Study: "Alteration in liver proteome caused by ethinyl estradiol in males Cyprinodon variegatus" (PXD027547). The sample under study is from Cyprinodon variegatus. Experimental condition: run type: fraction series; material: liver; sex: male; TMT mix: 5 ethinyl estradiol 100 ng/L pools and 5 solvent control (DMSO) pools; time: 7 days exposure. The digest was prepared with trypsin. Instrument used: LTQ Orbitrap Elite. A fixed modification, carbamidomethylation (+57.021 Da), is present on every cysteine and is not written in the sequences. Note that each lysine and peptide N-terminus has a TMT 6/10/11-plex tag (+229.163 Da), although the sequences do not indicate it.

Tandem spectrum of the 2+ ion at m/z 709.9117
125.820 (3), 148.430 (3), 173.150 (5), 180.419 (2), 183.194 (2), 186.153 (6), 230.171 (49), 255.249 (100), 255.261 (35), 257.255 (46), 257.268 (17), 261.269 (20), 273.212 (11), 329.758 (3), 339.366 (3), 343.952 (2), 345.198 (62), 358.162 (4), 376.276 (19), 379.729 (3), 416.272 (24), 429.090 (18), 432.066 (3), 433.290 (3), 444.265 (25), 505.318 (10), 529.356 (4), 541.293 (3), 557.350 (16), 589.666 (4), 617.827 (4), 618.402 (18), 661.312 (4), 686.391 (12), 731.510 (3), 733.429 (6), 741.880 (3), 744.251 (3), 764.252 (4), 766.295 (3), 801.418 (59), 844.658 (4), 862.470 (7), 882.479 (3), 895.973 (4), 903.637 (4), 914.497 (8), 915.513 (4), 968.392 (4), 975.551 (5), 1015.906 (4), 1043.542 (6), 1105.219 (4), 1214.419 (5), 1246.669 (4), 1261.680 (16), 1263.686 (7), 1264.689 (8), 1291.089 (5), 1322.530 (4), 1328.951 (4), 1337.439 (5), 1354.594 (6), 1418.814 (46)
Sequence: DVLEDLEK (confidence 0.50); alternatively DVIEDIEK (confidence 0.50)
I/L variants: identical fragment masses.
Observed mass: 1417.809 Da
Fragment matches, assuming the first:
125.820 3 ?
148.430 3 ?
173.150 5 ?
180.419 2 ?
183.194 2 ?
186.153 6 ?
230.171 49 cleaved tag
255.249 100 ?
255.261 35 ?
257.255 46 ?
257.268 17 ?
261.269 20 ?
273.212 11 ?
329.758 3 ?
339.366 3 ?
343.952 2 ?
345.198 62 b1+
358.162 4 internal LED
376.276 19 y1+
379.729 3 ?
416.272 24 a2+
429.090 18 ?
432.066 3 ?
433.290 3 ?
444.265 25 b2+
505.318 10 y2+
529.356 4 a3+
541.293 3 ?
557.350 16 b3+
589.666 4 ?
617.827 4 ?
618.402 18 y3+
661.312 4 ?
686.391 12 b4+
731.510 3 ?
733.429 6 y4+
741.880 3 ?
744.251 3 ?
764.252 4 ?
766.295 3 ?
801.418 59 b5+
844.658 4 ?
862.470 7 y5+
882.479 3 ?
895.973 4 ?
903.637 4 ?
914.497 8 b6+
915.513 4 ?
968.392 4 ?
975.551 5 y6+
1015.906 4 ?
1043.542 6 b7+
1105.219 4 ?
1214.419 5 ?
1246.669 4 ?
1261.680 16 ?
1263.686 7 ?
1264.689 8 ?
1291.089 5 ?
1322.530 4 ?
1328.951 4 ?
1337.439 5 ?
1354.594 6 ?
1418.814 46 parent+